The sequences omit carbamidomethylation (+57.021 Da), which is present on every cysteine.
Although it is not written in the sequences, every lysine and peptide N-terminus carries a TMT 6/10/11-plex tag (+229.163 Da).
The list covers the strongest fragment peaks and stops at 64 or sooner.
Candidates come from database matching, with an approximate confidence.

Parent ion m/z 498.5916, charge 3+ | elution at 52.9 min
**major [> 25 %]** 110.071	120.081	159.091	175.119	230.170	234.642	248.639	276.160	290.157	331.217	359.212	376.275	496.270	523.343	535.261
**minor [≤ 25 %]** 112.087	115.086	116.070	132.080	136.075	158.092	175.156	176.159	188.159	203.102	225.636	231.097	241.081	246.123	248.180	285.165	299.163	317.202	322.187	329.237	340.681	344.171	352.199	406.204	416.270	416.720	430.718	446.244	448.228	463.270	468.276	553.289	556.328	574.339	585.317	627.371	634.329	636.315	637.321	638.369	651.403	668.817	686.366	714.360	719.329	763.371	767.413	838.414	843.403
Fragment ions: 175.119 is y1+, 448.228 is y3+, 535.261 is y4+, 634.329 is y5+, 763.371 is y6+, 317.202 is b1+, 446.244 is b2+, 430.718 is b5++, 158.092 is y1-NH3+, 344.171 is y2-NH3+, 585.317 is b3-NH3+, 714.360 is b4-NH3+, 843.403 is b5-NH3+, 112.087 is imm R-NH3, 159.091 is imm W, 230.170 is intact tag
Rank 1: SEREEVSSWR, probability 99%
Precursor mass error: +3.8 ppm | Matched intensity: 31% | Backbone bonds with an ion: 7 of 9 | Source protein: Eukaryotic translation initiation factor 3 subunit A (EIF3A, Q14152) | Taxon: Homo sapiens

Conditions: The analysed material came from Homo sapiens. Conditions of this sample: strain: KKU-100; material: biliary tract cancer cells; extract: whole proteome. Cleaved with trypsin. What were the spectra measured on? Q Exactive.